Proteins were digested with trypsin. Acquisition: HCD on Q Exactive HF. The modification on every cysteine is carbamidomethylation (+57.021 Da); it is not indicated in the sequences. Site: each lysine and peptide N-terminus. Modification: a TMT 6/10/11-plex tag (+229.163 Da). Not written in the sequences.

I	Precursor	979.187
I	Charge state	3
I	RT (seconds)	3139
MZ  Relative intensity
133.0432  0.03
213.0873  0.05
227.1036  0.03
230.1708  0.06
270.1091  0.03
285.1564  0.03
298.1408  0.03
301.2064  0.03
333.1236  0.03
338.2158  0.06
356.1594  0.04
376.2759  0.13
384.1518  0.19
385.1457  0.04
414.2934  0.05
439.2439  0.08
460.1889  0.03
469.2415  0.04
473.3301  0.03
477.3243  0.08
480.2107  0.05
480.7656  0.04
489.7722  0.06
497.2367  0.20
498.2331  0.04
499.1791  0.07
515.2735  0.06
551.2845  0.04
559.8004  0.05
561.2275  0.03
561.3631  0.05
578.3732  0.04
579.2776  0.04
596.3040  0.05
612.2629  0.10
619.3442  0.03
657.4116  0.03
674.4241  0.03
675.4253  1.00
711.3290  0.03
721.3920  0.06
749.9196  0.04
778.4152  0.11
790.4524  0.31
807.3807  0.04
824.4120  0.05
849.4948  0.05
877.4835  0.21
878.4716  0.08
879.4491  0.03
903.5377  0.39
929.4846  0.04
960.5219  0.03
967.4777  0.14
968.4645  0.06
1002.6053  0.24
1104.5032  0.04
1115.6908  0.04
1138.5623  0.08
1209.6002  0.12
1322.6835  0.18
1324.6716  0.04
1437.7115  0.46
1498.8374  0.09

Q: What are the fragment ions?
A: {"y1": 376.28, "y2": 477.32, "y3": 578.37, "y4": 675.43, "y4(2+)": 338.22, "y5": 790.45, "y6": 903.54, "y7": 1002.61, "y8": 1115.69, "y12": 1498.84, "y12(2+)": 749.92, "b1": 301.21, "b2": 414.29, "b3": 561.36, "b4": 721.39, "b5": 778.42, "b6": 877.48, "b8": 1138.56, "b9": 1209.60, "b10": 1322.68, "b11": 1437.71, "y4-18": 657.41, "b7-18": 960.52, "internal DP": 213.09, "internal PDG": 270.11, "internal GNL": 285.16, "internal TCA": 333.12, "internal PDGN": 384.15, "internal CALD": 460.19, "internal PDGNL": 497.24, "internal PDGNLV": 596.30, "imm(C(cam))": 133.04, "tag ion": 230.17}

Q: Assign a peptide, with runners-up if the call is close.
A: ALFCGVTCALDPDGNLVLDPTTK (near certain, 99%)

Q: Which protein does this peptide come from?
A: Exosome complex component RRP46 (Exosc5, A0A8I6GHQ8), residues 185 to 207 (shared; other genes: 1).

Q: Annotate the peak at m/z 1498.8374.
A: m/z 1498.8374, ion y12, the last 12 residues (PDGNLVLDPTTK), charge 1+.

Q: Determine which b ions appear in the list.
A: b1, b2, b3, b4, b5, b6, b8, b9, b10 and b11.